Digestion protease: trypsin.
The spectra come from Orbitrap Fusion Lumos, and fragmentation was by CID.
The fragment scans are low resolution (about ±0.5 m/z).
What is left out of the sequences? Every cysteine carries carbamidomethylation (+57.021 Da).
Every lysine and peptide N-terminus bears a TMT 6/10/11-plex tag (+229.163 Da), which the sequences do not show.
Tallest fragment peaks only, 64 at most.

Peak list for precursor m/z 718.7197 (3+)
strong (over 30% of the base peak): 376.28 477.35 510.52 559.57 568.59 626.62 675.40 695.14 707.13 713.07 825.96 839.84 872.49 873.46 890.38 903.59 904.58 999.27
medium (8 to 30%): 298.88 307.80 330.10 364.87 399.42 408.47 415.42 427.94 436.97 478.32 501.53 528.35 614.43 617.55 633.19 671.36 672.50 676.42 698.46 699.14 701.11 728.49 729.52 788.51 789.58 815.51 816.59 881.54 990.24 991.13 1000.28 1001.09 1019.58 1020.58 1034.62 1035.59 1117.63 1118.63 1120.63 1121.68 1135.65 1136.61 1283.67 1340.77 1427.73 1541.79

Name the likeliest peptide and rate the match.
GQIFLDMTFGSGGHTK (0.99)

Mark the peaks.
y3++ (307.80), y5++ (364.87), y1 (376.28), y6++ (408.47), y7++ (436.97), y2 (477.35), y2 iso1 (478.32), y8-H2O++ (501.53), y8++ (510.52), b3 (528.35), b8-H2O++ (559.57), b8++ (568.59), y3 (614.43), y10++ (626.62), y4 (671.36), y4 iso1 (672.50), b4 (675.40), b4 iso1 (676.42), precursor-H2O+++ (713.07), y5 (728.49), y5 iso1 (729.52), b5 (788.51), y6 (815.51), b14++ (839.84), y7 (872.49), y7 iso1 (873.46), b15++ (890.38), b6 (903.59), y8 (1019.58), b7 (1034.62), b8-H2O (1117.63), b8-NH3 (1118.63), y9 (1120.63), b8 (1135.65)

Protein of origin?
12S rRNA N(4)-cytidine methyltransferase METTL15 (METTL15, A6NJ78), residues 89 to 104 (shared; other genes: 1).

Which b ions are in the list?
b3, b4, b5, b6, b7, b8, b14 and b15.